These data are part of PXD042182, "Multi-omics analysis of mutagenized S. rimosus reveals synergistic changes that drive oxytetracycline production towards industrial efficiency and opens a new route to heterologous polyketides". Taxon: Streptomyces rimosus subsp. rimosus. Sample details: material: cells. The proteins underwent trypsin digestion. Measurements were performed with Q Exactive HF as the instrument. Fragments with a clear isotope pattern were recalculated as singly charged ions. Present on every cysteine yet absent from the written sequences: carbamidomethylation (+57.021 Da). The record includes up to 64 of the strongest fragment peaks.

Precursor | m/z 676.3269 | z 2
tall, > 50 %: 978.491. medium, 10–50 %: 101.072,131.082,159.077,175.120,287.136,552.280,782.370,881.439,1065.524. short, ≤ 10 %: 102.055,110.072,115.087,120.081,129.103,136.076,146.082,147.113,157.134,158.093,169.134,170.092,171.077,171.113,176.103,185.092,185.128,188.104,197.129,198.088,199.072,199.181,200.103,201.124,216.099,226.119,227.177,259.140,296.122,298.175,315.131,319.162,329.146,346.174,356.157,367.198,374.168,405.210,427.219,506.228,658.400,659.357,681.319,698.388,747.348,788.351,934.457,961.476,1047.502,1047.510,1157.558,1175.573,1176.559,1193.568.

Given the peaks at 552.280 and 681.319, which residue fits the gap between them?
The gap is 129.039, which matches glutamate (E), residue mass 129.043.

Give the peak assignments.
ion	m/z
y8	978.49
y9	1065.52
imm Q	101.07
y6	782.37
y1	175.12
b2	159.08
a2	131.08
b3	287.14
y4	552.28
y7	881.44
internal-QS	216.10
y5	681.32
internal-PV-CO	169.13
internal-QS-H2O	198.09
b4	374.17
y10-H2O	1175.57
y10-NH3	1176.56
internal-PV	197.13
internal-QS-CO	188.10
b4-H2O	356.16
internal-AQ	200.10
y3	405.21
a4	346.17
imm F	120.08
y1-NH3	158.09
internal-PVT	298.18
y9-H2O	1047.51
a3	259.14
imm E	102.06
internal-PVTE	427.22
internal-SP	185.09
internal-VT	201.12

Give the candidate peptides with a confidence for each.
SAQSPVTEFTER - 0.99

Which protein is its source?
DoxX (SRIMR7_28500, A0ABY3Z731), residues 2 to 13.